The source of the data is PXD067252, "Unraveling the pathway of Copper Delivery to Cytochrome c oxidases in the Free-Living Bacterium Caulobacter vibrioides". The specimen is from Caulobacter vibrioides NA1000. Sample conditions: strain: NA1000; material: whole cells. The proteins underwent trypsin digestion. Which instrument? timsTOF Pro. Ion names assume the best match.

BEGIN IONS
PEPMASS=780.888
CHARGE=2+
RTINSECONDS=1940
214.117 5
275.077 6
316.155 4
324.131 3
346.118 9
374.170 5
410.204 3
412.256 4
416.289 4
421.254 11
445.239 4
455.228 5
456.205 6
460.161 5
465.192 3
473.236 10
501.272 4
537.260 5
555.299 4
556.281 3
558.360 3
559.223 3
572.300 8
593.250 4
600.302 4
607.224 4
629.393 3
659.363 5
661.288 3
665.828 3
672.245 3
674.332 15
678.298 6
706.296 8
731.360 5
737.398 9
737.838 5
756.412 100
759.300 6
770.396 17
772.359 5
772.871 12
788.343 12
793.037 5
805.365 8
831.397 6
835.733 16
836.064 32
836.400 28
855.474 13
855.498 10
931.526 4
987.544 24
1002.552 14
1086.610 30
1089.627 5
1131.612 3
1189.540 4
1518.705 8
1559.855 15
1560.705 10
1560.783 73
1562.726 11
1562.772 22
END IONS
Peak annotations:
421.254 → y3+
659.363 → y5+
756.412 → y6+
855.474 → y7+
1002.552 → y8+
674.332 → y11++
731.360 → y12++
214.117 → b2+
559.223 → b5+
706.296 → b6+
805.365 → b7+
665.828 → y11-NH3++
788.343 → b7-NH3+
678.298 → a6+
346.118 → int(C(+57.02)GQ)
445.239 → int(FVPT)
460.161 → int(NC(+57.02)GQ)
Sequences that fit:
1. VNC(+57.02)GQFVPTHFVR (prob. 99%)
PTMs: carbamidomethylation on C3; Theoretical neutral mass: 1559.7667 Da; Precursor neutral mass: 1559.761 Da; Order not shown by the fragments: C3-Q5, T9-H10, F11-R13